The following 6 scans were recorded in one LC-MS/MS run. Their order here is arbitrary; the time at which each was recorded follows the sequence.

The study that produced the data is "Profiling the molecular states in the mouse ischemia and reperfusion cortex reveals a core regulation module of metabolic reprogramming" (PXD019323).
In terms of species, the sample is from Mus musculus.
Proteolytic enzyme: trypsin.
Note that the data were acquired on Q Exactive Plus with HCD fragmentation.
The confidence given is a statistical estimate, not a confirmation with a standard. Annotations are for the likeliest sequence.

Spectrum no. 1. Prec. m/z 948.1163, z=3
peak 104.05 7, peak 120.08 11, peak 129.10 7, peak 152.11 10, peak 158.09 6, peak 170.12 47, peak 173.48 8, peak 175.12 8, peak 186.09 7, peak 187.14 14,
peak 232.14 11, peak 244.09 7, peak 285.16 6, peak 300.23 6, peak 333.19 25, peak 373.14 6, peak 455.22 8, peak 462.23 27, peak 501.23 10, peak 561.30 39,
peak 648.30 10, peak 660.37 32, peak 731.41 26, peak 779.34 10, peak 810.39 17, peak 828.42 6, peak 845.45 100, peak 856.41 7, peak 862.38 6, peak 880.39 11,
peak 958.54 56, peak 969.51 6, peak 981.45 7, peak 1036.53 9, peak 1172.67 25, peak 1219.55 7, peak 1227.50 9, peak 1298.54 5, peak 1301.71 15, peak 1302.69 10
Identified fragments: y1 +R (175.12) | y2 +G (232.14) | y3 +T (333.19) | y4 +E (462.23) | y5 +V (561.30) | y6 +V (660.37) | y7 +A (731.41) | y8 +N (845.45) | y9 +I (958.54) | y10 +K(hib) (1172.67) | y11 +E (1301.71) | b4 (501.23) | b5 +F (648.30) | b6 +M (779.34) | b7 +T (880.39) | b8 +T (981.45) | b10 +MD (1227.50) | b11 +A (1298.54) | y1-NH3 (158.09) | y8-NH3 (828.42) | b7-H2O (862.38) | AN internal (186.09) | NE internal (244.09) | NAV internal (285.16) | QED internal (373.14) | imm M (104.05) | imm F (120.08)
What it could be:
1) KQEDFMTTMDANEEK(hib)INAVVETGR | good
tR = 37.9 min

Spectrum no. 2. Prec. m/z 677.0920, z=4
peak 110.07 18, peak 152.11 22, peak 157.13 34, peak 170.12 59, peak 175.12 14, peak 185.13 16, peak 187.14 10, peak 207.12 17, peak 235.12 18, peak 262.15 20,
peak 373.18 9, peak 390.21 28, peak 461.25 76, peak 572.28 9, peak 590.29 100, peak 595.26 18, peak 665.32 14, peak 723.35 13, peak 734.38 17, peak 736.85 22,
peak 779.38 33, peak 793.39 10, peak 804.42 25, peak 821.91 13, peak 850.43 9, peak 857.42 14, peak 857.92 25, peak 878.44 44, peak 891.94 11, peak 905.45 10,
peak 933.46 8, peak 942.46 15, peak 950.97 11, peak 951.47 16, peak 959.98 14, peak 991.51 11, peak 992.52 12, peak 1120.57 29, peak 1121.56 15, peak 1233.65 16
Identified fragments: y1 +R (175.12) | y2 +S (262.15) | y3 +Q (390.21) | y4 +A (461.25) | y5 +E (590.29) | y6 +K(hib) (804.42) | y8 +ST (992.52) | y10 +GA (1120.57) | y11 +L (1233.65) | y13 2+ +PH (734.38) | y15 2+ +SC(cam) (857.92) | y15 3+ (572.28) | b2 +AL (185.13) | b6 (665.32) | b7 +N (779.38) | b8 +V (878.44) | b9 +I (991.51) | b13 2+ (736.85) | b14 2+ +L (793.39) | b15 2+ +G (821.91) | b16 2+ +A (857.42) | b18 2+ +ST (951.47) | y3-NH3 (373.18) | y16-H2O 2+ (905.45) | b17-H2O 2+ (891.94) | b18-H2O 2+ (942.46) | a2 (157.13) | PH-CO internal (207.12) | PH internal (235.12) | imm H (110.07)
What it could be:
1) ALVDHENVISC(cam)PHLGASTK(hib)EAQSR | good
tR = 21.5 min

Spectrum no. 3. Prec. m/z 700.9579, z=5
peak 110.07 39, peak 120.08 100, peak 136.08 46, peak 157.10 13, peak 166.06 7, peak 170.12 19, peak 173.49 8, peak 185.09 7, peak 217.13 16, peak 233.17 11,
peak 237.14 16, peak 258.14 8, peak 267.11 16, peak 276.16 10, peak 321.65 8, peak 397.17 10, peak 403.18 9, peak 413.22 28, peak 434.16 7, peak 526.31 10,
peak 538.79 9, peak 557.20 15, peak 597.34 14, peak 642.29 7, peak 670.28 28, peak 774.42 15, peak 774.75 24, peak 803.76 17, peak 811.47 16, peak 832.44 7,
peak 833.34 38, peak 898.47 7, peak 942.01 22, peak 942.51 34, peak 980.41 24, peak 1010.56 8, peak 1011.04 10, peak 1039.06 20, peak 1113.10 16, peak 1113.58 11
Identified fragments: y2 +EK (276.16) | y3 +H (413.22) | y4 +L (526.31) | y5 +A (597.34) | y6 +K(hib) (811.47) | y7 +M (942.51) | y16 2+ (942.01) | y17 2+ +H (1010.56) | y18 2+ +G (1039.06) | y20 3+ +PF (774.42) | b2 +VH (237.14) | b3 +C(cam) (397.17) | b4 +C(cam) (557.20) | b5 +L (670.28) | b6 +Y (833.34) | b7 +F (980.41) | y2-H2O (258.14) | a5 (642.29) | VG internal (157.10) | SP internal (185.09) | HE internal (267.11) | C(cam)C(cam)L internal (434.16) | imm H (110.07) | imm F (120.08) | imm Y (136.08) | y20 3+ isotope (774.75)
What it could be:
1) VHC(cam)C(cam)LYFISPFGHGLRPVDVGFMK(hib)ALHEK | good
tR = 42.2 min

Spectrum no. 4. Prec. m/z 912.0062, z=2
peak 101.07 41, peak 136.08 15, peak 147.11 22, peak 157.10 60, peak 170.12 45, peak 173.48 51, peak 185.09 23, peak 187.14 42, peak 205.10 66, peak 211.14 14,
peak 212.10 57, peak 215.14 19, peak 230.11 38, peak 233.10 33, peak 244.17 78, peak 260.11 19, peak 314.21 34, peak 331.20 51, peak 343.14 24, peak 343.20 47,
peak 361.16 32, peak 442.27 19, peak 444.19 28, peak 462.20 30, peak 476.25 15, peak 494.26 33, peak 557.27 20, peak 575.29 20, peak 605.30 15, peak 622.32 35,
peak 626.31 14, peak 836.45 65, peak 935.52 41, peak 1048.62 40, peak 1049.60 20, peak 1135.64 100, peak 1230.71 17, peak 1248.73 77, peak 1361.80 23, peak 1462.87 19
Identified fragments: y1 +K (147.11) | y2 +P (244.17) | y3 +S (331.20) | y4 +Y (494.26) | y5 +Q (622.32) | y6 +K(hib) (836.45) | y7 +V (935.52) | y8 +L (1048.62) | y9 +S (1135.64) | y10 +L (1248.73) | y11 +L (1361.80) | y12 +T (1462.87) | b2 +TM (233.10) | b3 +Q (361.16) | b4 +T (462.20) | b5 +L (575.29) | y4-H2O (476.25) | y5-NH3 (605.30) | y10-H2O (1230.71) | b3-H2O (343.14) | b4-H2O (444.19) | b5-H2O (557.27) | a2 (205.10) | SP-CO internal (157.10) | SP internal (185.09) | TL-CO internal (187.14) | QT-H2O internal (212.10) | TL internal (215.14) | QT internal (230.11) | MQ internal (260.11) | VK(hib) internal (314.21) | K(hib)Q internal (343.20) | VK(hib)Q internal (442.27) | imm Q (101.07) | imm Y (136.08)
What it could be:
1) TMQTLLSLVK(hib)QYSPK | good
tR = 49.9 min

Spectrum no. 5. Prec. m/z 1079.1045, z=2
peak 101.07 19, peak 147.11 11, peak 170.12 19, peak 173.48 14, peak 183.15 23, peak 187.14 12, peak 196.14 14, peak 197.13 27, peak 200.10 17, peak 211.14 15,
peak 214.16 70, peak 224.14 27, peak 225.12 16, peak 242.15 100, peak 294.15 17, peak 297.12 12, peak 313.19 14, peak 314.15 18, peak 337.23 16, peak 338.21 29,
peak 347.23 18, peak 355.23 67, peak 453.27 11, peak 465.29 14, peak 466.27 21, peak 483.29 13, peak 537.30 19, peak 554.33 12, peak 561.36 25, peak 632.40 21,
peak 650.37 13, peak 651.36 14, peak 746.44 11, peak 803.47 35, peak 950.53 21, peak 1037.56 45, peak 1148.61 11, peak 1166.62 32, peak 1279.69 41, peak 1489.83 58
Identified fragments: y1 +K (147.11) | y3 +TV (347.23) | y4 +K(hib) (561.36) | y5 +A (632.40) | y6 +N (746.44) | y7 +G (803.47) | y8 +F (950.53) | y9 +S (1037.56) | y10 +E (1166.62) | y11 +L (1279.69) | y13 +PI (1489.83) | b2 +QL (242.15) | b3 +L (355.23) | b4 +Q (483.29) | b5 +A (554.33) | y10-H2O (1148.61) | b2-H2O (224.14) | b2-NH3 (225.12) | b3-H2O (337.23) | b3-NH3 (338.21) | b4-H2O (465.29) | b4-NH3 (466.27) | b5-NH3 (537.30) | b6-H2O (650.37) | b6-NH3 (651.36) | a1 (101.07) | a2 (214.16) | PI-CO internal (183.15) | QA internal (200.10) | PI internal (211.14) | LQA internal (313.19) | QAN internal (314.15) | PILE internal (453.27)
What it could be:
1) QLLQANPILESFGNAK(hib)TVK | good
tR = 43.9 min

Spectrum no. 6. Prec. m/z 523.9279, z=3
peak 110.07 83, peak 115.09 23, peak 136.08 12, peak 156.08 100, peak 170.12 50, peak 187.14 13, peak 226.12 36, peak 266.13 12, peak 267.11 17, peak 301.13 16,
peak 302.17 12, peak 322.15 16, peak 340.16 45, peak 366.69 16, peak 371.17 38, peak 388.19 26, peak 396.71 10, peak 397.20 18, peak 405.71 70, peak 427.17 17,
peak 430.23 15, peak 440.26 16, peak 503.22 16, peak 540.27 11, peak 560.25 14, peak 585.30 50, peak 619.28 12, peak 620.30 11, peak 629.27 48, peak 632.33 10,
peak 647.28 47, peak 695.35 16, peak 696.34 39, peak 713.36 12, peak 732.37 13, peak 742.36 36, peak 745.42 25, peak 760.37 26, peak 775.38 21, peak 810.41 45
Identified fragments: y1 +H (156.08) | y3 +SQ (371.17) | y4 +K(hib) (585.30) | y5 +Q (713.36) | y6 +P (810.41) | y6 2+ (405.71) | b3 +TTH (340.16) | b4 +Y (503.22) | b5 +G (560.25) | b6 +S (647.28) | b7 +L (760.37) | y2-H2O (266.13) | y2-NH3 (267.11) | y5-H2O (695.35) | y5-NH3 (696.34) | y6-H2O 2+ (396.71) | y6-NH3 2+ (397.20) | b3-H2O (322.15) | b6-H2O (629.27) | b7-H2O (742.36) | a6 (619.28) | a7 (732.37) | PQ internal (226.12) | HY internal (301.13) | K(hib)S internal (302.17) | QK(hib)S internal (430.23) | imm H (110.07) | imm Y (136.08)
What it could be:
1) TTHYGSLPQK(hib)SQH | good
tR = 12.6 min